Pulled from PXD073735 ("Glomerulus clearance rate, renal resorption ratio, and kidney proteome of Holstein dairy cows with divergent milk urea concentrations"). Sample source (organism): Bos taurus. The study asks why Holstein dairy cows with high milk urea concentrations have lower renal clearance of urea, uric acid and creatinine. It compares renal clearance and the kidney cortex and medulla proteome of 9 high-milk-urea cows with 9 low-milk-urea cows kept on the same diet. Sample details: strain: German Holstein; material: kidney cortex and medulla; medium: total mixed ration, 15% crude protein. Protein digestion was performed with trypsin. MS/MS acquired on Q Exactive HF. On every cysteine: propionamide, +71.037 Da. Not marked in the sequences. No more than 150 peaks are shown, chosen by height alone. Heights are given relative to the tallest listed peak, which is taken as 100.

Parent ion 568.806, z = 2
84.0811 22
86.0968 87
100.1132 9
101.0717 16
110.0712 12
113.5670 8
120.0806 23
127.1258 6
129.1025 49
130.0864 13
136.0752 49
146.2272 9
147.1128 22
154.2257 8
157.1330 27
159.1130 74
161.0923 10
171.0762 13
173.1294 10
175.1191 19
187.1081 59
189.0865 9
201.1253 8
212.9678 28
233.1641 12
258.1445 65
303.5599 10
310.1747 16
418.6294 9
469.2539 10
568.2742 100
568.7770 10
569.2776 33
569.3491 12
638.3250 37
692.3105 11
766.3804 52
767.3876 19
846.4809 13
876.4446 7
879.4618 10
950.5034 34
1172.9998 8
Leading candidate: SVAIQSQFTR
Estimated probability: 0.99
Monoisotopic mass: 1135.5986 Da
Intensity explained: 47%
Bonds covered: 5 of 9
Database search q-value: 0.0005
Precursor neutral mass: 1135.597 Da
Order not fixed by the main ion series: S1-V2, S6-T9
What each peak is:
175.1191: y1+
638.3250: y5+
766.3804: y6+
879.4618: y7+
950.5034: y8+
187.1081: b2+
258.1445: b3+
159.1130: a2+
86.0968: immonium L/I
101.0717: immonium Q
120.0806: immonium F
767.3876: y6+ iso1